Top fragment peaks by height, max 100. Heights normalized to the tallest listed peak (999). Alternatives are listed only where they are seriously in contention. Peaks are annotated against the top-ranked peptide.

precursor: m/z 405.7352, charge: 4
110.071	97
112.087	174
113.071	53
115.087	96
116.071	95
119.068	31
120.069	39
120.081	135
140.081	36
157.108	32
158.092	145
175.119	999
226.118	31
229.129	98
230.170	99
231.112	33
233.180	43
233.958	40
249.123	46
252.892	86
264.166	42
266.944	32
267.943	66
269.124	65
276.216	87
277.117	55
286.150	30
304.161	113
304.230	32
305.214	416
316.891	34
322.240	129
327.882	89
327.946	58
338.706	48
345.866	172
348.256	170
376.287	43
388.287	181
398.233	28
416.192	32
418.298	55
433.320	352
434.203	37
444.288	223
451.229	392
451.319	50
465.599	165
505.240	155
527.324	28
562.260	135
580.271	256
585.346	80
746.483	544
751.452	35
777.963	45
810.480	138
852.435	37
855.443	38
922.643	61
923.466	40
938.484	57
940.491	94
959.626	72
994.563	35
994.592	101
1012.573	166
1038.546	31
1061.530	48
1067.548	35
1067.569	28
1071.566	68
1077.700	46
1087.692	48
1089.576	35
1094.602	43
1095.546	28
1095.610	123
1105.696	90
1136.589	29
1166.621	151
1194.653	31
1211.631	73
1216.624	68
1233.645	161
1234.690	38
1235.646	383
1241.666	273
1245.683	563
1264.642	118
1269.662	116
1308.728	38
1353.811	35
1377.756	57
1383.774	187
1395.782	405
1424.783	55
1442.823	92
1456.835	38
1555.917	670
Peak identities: 175.119 -> y1+ +R; 304.161 -> y2+ +E; 451.229 -> y3+ +F; 226.118 -> y3++; 580.271 -> y4+ +E; 1012.573 -> y5+ +K[TMTpro]; 585.346 -> b4++; 157.108 -> y1-H2O+; 158.092 -> y1-NH3+; 286.150 -> y2-H2O+; 434.203 -> y3-NH3+; 562.260 -> y4-H2O+; 994.563 -> y5-H2O+; 1095.610 -> y6-CH4SO+; 1105.696 -> b4-CH4SO+; 433.320 -> a1+; 112.087 -> immonium R-NH3; 120.081 -> immonium F; 305.214 -> whole tag
Possible peptides:
* [TMTpro]-RM[Oxidation]K[TMTpro]EFER, probability 99%
Formula: C58[13C]14H120N16[15N]4O19S
Precursor mass error: +0.4 ppm
Share of listed intensity explained: 31%
Bonds covered: 5 of 6
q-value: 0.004
Protein's organism: Mus musculus

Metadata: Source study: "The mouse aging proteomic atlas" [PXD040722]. The sample was taken from Mus musculus. The sample: strain: C57BL/6J; genotype: wild type; mixed in run: ages 6, 15, 24 and 30 months. Enzyme: trypsin. Source instrument: Orbitrap Fusion Lumos.